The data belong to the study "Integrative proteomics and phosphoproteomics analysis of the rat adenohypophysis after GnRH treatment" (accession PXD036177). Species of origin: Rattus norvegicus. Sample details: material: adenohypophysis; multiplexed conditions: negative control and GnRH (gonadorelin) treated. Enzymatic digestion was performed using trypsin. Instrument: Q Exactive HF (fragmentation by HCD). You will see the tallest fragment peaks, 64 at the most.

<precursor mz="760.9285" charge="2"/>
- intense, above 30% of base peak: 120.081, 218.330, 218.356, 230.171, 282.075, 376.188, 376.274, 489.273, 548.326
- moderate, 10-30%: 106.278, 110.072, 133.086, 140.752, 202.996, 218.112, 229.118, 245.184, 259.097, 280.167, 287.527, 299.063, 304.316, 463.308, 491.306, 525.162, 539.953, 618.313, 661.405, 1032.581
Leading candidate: (+42.01)-SVFLEELLGDK(+229.16)
Probability correct: 99%
Elemental formula: C67[13C]4H114N13[15N]O22 | Intensity explained: 55% | Source protein: Nucleoredoxin (Nxn, A0A8I6A4C2) | Organism: Rattus norvegicus | Measured neutral mass: 1519.842 Da | Residues the ladder does not order: S1-V2, E6-L7
Annotated peaks: Imm-F at 120.081, b_2 at 229.118, whole tag at 230.171, b_3 at 376.188, y_1 at 376.274, b_4 at 489.273, y_2 at 491.306, y_3 at 548.326, b_5 at 618.313, y_4 at 661.405, y_7 at 1032.581